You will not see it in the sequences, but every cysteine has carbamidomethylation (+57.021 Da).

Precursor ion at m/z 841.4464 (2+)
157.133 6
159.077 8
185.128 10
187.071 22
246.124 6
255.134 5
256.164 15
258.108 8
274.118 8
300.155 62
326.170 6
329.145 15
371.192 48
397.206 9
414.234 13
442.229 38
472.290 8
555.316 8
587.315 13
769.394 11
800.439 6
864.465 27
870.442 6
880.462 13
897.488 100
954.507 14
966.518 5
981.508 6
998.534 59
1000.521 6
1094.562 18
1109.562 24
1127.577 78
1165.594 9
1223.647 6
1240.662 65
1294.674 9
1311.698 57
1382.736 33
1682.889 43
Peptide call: DALAALETPGRPSQQK (secure, 99%)
Modified residues: none; Share of listed intensity explained: 77%; Cleavages seen: 9 of 15; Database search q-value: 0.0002; Observed mass: 1680.878 Da
Fragment annotation: 587.32 = y5; 800.44 = y7; 897.49 = y8; 998.53 = y9; 1127.58 = y10; 1240.66 = y11; 1311.70 = y12; 1382.74 = y13; 187.07 = b2; 300.16 = b3; 371.19 = b4; 442.23 = b5; 555.32 = b6; 880.46 = y8-NH3; 981.51 = y9-NH3; 1109.56 = y10-H2O; 1294.67 = y12-NH3; 159.08 = a2; 414.23 = a5; 157.13 = internal-AL-CO; 185.13 = internal-AL; 256.16 = internal-ALA

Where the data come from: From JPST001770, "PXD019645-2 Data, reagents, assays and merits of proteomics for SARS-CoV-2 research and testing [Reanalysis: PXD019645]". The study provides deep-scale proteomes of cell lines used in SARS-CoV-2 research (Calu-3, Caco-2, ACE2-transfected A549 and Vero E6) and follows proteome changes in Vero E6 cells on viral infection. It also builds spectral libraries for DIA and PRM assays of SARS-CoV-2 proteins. The proteins were cleaved with trypsin. Run on Orbitrap Fusion Lumos.